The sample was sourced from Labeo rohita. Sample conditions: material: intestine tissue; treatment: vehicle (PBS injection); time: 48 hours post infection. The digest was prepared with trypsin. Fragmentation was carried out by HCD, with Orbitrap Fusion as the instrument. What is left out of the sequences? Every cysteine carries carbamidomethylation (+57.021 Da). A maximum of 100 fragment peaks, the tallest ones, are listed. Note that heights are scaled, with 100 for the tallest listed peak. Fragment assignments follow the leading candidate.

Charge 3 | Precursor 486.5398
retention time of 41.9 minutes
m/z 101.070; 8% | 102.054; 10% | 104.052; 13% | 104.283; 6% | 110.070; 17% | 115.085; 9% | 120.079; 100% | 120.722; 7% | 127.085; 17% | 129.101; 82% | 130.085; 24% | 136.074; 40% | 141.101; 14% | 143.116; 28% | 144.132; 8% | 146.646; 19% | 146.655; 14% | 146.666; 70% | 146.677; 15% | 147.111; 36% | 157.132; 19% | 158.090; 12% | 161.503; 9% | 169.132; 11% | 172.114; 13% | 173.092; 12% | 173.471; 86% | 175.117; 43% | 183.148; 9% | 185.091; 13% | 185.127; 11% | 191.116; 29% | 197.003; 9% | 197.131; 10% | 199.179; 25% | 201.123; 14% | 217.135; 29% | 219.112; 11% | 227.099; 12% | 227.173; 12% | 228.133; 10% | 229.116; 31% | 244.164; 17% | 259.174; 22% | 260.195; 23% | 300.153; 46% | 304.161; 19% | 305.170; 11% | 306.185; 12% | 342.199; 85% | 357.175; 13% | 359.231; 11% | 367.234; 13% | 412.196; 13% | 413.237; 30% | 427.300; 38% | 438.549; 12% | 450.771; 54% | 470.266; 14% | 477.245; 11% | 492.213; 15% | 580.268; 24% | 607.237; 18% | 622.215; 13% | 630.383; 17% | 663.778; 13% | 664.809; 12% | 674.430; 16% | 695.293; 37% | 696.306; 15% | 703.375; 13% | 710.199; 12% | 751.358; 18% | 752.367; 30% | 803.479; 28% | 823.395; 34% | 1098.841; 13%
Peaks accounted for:
  175.117 y1
  304.161 y2
  580.268 y4
  695.293 y5
  412.196 y6++
  492.213 y7++
  607.237 y9++
  663.778 y10++
  158.090 y1-NH3
  217.135 a2
  102.054 immonium E
  104.052 immonium M
  120.079 immonium F
Sequences that fit:
1) MLDDCKDFEER (very strong, 99%)
Modified residues: only the fixed ones | Molecular formula: C59H92N16O23S2 | Precursor error: +0.9 ppm | Explained intensity: 20% | Cleavages seen: 8 of 10 | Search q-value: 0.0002 | Source protein: Smoothelin isoform X1 (ROHU_017647, A0A498NBN5) | Residues: 241-251 | Observed mass: 1456.598 Da